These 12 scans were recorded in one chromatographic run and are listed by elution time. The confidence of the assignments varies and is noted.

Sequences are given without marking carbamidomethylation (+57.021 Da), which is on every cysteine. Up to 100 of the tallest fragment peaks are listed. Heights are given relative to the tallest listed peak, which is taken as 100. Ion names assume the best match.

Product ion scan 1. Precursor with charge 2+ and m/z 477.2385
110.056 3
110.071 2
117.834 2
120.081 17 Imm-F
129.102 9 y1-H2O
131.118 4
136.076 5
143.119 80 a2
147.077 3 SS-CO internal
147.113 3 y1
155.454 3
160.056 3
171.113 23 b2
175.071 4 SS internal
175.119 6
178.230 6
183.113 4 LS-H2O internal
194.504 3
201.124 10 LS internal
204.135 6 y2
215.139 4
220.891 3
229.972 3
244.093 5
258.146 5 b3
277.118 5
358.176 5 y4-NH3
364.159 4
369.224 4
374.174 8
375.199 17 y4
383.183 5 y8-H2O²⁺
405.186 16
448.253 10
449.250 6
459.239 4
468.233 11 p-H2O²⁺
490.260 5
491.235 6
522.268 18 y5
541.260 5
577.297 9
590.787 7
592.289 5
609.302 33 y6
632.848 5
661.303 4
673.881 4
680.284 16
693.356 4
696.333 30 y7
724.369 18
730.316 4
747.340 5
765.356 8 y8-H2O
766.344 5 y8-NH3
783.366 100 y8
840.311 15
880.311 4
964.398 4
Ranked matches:
* GLSSSFGNGK 0.99
Error: +1.1 ppm; Stretches of unproven order: G1-L2, G7-N8

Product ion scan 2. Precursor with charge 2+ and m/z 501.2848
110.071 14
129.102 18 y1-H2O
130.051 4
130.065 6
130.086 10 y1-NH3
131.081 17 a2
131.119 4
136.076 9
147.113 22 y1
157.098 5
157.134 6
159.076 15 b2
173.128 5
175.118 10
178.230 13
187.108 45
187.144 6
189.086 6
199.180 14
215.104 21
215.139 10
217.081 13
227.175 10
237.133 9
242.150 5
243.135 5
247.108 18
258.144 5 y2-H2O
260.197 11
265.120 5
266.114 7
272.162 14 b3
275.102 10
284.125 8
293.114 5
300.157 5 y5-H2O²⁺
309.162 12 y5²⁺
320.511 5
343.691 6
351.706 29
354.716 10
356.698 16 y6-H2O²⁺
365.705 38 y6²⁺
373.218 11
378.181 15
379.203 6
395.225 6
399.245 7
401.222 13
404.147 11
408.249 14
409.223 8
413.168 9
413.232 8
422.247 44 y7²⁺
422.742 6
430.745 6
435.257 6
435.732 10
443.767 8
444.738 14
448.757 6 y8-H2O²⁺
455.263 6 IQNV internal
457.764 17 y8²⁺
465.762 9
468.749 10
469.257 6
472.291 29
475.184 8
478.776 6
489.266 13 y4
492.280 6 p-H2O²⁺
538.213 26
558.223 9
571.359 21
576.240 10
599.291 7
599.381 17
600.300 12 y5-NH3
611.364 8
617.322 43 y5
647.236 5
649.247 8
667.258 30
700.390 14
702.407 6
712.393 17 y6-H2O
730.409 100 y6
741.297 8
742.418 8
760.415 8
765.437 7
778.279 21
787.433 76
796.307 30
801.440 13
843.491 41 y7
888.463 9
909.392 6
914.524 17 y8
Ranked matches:
* SAIIQNVEK 0.70
* anything else 0.30

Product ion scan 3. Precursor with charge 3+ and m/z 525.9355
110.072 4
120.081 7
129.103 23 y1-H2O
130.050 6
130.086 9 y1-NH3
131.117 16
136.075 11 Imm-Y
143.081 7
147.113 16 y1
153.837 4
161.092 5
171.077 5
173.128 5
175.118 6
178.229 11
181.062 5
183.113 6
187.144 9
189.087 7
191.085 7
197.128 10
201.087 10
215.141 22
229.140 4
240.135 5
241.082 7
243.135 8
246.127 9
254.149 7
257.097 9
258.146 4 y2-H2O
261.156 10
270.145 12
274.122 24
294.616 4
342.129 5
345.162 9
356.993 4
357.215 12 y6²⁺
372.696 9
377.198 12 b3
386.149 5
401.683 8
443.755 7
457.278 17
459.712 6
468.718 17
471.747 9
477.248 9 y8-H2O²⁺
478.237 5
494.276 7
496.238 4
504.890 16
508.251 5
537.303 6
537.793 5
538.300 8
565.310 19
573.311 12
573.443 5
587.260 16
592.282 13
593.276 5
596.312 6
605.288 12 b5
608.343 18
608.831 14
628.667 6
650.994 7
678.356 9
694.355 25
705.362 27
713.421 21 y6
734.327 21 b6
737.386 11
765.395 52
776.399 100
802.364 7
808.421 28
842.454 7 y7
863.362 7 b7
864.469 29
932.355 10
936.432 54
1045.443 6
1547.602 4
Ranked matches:
* RYGPMEEPQVIEK 0.75
* anything else 0.25
Further peaks fit a co-eluting peptide: ICALDCGLK (2+, m/z 525.26): 274.122 is b2, 345.162 is b3, 705.362 is y6, 776.399 is y7, 936.432 is y8

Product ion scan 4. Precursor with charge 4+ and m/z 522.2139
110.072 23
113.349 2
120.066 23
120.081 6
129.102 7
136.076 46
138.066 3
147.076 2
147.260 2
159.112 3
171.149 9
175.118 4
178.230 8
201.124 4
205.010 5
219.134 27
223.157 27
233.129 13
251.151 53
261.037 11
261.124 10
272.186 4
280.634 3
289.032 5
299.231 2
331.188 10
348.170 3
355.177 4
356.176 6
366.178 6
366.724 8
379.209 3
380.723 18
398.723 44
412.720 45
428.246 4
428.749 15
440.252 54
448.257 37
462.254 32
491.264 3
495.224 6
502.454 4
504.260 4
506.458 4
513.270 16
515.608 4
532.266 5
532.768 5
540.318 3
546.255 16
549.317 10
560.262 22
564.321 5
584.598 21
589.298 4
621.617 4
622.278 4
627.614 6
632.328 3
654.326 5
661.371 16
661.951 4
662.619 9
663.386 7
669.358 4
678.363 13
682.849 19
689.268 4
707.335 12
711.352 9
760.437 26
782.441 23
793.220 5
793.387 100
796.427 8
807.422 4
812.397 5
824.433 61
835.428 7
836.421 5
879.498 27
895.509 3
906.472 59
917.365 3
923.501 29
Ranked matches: not identified
A peptide near this m/z would explain some peaks: HLDEGLFGR (2+, m/z 522.27): 175.118 is y1, 251.151 is b2, 366.178 is b3, 379.209 is y3, 549.317 is y5, 793.387 is y7, 812.397 is b7, 906.472 is y8

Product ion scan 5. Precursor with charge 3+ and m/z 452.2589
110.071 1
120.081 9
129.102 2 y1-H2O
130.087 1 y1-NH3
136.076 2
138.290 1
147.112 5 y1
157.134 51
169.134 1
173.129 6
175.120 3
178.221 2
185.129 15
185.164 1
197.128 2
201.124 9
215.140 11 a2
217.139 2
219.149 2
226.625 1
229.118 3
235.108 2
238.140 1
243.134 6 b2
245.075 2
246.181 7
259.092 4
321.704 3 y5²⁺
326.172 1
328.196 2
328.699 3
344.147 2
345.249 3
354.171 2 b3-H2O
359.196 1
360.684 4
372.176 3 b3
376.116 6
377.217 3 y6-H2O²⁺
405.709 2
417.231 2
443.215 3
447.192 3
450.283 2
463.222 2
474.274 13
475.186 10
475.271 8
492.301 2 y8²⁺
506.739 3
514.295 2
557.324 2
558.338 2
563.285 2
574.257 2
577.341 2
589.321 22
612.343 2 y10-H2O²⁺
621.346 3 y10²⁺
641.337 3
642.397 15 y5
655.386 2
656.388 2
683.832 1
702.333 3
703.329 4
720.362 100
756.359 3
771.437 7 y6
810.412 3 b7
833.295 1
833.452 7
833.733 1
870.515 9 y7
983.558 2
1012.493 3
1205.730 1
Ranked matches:
* IEEIVEPLREK 0.99
Error: +3.3 ppm; Stretches of unproven order: L8-E10
Further peaks fit a co-eluting peptide: ALMDEVVK (2+, m/z 452.75): 185.129 is b2, 246.181 is y2, 345.249 is y3, 589.321 is y5, 720.362 is y6, 833.452 is y7

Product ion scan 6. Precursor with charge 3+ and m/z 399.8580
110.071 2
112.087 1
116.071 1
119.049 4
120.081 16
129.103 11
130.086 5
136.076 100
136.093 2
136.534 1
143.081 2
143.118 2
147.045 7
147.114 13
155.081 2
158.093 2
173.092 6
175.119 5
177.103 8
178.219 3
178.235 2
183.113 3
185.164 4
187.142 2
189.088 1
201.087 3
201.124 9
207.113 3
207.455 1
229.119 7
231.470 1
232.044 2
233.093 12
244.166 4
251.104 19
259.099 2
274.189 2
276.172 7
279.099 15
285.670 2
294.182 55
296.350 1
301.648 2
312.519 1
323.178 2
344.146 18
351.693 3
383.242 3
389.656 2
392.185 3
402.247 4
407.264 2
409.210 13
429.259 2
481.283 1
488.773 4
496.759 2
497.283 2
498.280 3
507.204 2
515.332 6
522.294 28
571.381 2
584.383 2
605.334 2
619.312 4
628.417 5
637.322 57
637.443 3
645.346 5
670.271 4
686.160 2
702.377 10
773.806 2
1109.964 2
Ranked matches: no confident match

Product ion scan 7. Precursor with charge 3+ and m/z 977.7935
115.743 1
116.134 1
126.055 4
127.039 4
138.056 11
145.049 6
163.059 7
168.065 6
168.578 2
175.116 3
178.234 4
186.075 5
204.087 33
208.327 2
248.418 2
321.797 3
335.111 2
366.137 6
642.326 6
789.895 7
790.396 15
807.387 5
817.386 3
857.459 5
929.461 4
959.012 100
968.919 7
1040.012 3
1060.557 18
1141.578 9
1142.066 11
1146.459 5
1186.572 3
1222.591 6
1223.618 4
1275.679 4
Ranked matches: unidentified

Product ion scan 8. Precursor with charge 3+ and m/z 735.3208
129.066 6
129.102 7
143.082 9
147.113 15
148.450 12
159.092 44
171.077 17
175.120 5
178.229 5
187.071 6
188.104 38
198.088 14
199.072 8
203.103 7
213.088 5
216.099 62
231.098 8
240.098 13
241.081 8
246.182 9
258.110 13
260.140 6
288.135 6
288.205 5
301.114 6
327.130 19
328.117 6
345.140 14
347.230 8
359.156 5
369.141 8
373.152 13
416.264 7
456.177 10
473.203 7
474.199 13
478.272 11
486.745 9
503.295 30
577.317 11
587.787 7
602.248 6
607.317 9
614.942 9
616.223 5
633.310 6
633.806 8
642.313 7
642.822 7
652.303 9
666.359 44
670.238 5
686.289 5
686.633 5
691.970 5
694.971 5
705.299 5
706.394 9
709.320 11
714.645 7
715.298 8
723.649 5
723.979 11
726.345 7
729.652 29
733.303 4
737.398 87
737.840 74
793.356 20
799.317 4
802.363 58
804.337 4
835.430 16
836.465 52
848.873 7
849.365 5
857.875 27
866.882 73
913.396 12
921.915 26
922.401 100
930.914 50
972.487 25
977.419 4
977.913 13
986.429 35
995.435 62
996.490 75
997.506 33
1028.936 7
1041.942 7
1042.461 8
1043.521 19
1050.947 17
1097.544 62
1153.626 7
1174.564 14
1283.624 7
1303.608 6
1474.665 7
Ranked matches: unassigned
A peptide near this m/z would explain some peaks: GEWTCVAYSQLR (2+, m/z 735.35): 175.120 is y1, 187.071 is b2, 288.205 is y2, 373.152 is b3, 416.264 is y3, 474.199 is b4, 503.295 is y4, 666.359 is y5, 733.303 is b6, 737.398 is y6, 804.337 is b7, 836.465 is y7, 996.490 is y8, 1097.544 is y9, 1283.624 is y10

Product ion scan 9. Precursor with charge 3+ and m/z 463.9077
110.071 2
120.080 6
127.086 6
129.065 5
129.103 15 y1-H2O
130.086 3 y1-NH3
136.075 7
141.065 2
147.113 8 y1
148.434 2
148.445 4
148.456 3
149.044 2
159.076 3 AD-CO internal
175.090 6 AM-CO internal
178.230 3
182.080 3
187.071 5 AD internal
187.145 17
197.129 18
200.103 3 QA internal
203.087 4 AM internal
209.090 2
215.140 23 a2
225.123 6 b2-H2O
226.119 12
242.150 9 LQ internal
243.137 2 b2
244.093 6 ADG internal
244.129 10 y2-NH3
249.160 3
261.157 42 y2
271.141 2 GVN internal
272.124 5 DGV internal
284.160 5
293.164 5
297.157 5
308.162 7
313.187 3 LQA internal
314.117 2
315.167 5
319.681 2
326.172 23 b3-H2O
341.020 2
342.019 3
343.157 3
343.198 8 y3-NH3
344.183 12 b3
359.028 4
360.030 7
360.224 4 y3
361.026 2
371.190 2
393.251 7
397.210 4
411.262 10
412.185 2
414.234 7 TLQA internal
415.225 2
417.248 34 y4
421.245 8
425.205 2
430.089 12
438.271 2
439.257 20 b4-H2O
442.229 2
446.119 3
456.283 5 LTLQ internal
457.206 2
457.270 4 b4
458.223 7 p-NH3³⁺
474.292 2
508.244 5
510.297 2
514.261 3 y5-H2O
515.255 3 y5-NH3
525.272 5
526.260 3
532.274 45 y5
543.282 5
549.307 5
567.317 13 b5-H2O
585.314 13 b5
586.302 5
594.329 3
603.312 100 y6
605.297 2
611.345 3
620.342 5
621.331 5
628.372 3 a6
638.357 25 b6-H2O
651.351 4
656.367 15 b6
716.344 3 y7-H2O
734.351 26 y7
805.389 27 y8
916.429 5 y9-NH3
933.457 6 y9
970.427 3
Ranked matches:
* ELTLQAMADGVNK 0.99
Error: +3.1 ppm; Stretches of unproven order: E1-L2

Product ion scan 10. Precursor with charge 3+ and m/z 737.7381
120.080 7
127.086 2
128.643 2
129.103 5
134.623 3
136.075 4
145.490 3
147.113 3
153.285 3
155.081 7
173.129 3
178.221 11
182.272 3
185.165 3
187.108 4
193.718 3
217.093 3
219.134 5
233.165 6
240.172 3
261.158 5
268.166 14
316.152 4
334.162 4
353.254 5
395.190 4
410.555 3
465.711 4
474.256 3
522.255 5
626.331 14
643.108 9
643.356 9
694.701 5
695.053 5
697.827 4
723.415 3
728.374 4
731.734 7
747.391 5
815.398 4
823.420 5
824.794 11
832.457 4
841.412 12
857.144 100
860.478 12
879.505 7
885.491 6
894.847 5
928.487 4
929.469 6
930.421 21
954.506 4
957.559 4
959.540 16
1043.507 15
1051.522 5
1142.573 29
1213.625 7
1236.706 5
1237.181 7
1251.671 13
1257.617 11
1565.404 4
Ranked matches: no reliable match

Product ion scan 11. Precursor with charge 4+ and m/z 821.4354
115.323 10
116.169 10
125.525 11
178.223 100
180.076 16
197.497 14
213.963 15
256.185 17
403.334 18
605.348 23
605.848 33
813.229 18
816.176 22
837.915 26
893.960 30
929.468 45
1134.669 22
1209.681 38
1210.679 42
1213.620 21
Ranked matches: not identified

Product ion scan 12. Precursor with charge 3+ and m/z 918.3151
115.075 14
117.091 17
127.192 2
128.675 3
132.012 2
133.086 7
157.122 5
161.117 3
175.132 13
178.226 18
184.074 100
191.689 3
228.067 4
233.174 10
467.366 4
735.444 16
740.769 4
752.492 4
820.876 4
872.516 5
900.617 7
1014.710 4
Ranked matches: no confident match

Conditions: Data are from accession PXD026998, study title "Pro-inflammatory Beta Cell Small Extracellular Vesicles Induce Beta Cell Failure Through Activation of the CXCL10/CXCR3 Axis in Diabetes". The sample derives from Mus musculus. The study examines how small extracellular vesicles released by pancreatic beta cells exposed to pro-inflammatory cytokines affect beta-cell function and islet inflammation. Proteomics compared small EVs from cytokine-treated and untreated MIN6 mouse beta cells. The sample: strain: MIN6; material: small extracellular vesicles from beta cells. Proteins were cut into peptides with trypsin. Acquisition: HCD on Orbitrap Fusion Lumos.